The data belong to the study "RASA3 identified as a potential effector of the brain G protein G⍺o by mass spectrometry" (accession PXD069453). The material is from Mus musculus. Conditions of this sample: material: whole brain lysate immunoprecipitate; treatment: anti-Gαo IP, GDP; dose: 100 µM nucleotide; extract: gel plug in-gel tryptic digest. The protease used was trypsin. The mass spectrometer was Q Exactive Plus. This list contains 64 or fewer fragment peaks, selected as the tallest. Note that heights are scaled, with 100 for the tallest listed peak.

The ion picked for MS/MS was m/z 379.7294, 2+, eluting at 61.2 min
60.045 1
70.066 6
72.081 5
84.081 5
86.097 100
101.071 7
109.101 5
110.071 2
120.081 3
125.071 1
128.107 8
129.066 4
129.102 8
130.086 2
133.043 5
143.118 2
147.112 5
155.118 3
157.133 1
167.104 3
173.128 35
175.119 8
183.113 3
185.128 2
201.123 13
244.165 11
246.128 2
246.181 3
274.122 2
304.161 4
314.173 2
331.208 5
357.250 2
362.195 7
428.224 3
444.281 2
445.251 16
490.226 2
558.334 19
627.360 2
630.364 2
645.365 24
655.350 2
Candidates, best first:
1. LSLNGVR - 99%
PTMs: none | Calculated mass: 757.4446 Da | Matched intensity: 68% | Neutral mass: 757.444 Da | Order taken from the database: G5-V6
Peak annotations:
60.045 1 imm. S
70.066 6 ?
72.081 5 imm. V
84.081 5 ?
86.097 100 imm. L/I
101.071 7 ?
109.101 5 ?
110.071 2 ?
120.081 3 ?
125.071 1 ?
128.107 8 ?
129.066 4 ?
129.102 8 ?
130.086 2 ?
133.043 5 ?
143.118 2 ?
147.112 5 ?
155.118 3 ?
157.133 1 ?
167.104 3 ?
173.128 35 a2
175.119 8 y1
183.113 3 b2-H2O
185.128 2 ?
201.123 13 b2
244.165 11 ?
246.128 2 ?
246.181 3 ?
274.122 2 ?
304.161 4 ?
314.173 2 ?
331.208 5 y3
357.250 2 ?
362.195 7 ?
428.224 3 y4-NH3
444.281 2 ?
445.251 16 y4
490.226 2 ?
558.334 19 y5
627.360 2 y6-H2O
630.364 2 ?
645.365 24 y6
655.350 2 ?